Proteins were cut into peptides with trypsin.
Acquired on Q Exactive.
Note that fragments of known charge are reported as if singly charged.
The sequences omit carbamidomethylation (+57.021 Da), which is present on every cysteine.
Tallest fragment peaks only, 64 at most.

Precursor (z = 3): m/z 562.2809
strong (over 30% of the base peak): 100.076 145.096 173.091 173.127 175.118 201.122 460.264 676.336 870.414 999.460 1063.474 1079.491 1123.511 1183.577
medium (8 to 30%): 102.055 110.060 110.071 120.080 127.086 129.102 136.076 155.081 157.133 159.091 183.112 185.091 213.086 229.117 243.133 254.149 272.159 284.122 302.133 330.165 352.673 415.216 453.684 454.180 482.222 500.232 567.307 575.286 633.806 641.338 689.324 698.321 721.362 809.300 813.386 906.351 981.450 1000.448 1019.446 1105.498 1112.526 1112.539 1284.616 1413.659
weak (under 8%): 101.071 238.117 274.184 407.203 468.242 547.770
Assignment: ATLESTLEGHADWVR, very likely
Molecular formula: C73H113N21O25
Monoisotopic mass: 1683.8216 Da
Matched intensity: 26%
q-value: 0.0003
From protein: GTPase-activating protein (DASC09_050690, A0AAV5QSK8)
Location: 199-213
Measured neutral mass: 1683.821 Da
Stretches of unproven order: A1-T2, L3-E4, T6-A11
Interpreted peaks: 102.055 (imm E); 110.071 (imm H); 145.096 (a2); 155.081 (b2-H2O); 159.091 (imm W); 173.091 (b2); 175.118 (y1); 274.184 (y2); 330.165 (int LES); 415.216 (b4); 460.264 (y3); 575.286 (y4); 1183.577 (y10)